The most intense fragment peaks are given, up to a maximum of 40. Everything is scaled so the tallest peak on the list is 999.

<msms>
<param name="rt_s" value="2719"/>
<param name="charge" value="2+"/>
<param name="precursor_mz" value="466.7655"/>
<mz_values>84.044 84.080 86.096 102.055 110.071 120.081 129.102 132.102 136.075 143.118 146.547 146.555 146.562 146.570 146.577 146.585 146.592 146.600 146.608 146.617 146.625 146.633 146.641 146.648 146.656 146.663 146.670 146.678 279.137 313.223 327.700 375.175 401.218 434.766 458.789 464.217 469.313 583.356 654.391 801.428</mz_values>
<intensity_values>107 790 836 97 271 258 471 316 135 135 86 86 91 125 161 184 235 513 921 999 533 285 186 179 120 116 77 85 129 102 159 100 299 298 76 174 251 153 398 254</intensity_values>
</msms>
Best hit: KALGVNAM[+15.9949]L (0.99)
Error: +0.4 ppm
Intensity explained: 39%
Protein's organism: Homo sapiens
Order not fixed by the main ion series: K1-L3, G4-V5
Interpreted peaks:
  84.080 imm. K-NH3
  86.096 imm. L/I
  132.102 y(1)
  279.137 y(2)
  313.223 b(3)
  327.700 b(7)++
  401.218 b(8)++
  434.766 precursor-CH4SO++
  464.217 y(4)
  469.313 b(5)
  583.356 b(6)
  654.391 b(7)
  801.428 b(8)

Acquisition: Derived from Homo sapiens. Conditions of this sample: run type: fraction series; strain: SK-N-MC expressing HLA-A*02:01; material: cells; health: Ewing sarcoma; treatment: interferon gamma; dose: 100 IU/mL; time: 24 h; extract: HLA class I peptides (bb7.2 immunoprecipitation); fraction: 10. Which protease was used? None; the peptides were measured undigested. The peptide ions were fragmented by HCD; the mass spectrometer was Orbitrap Fusion.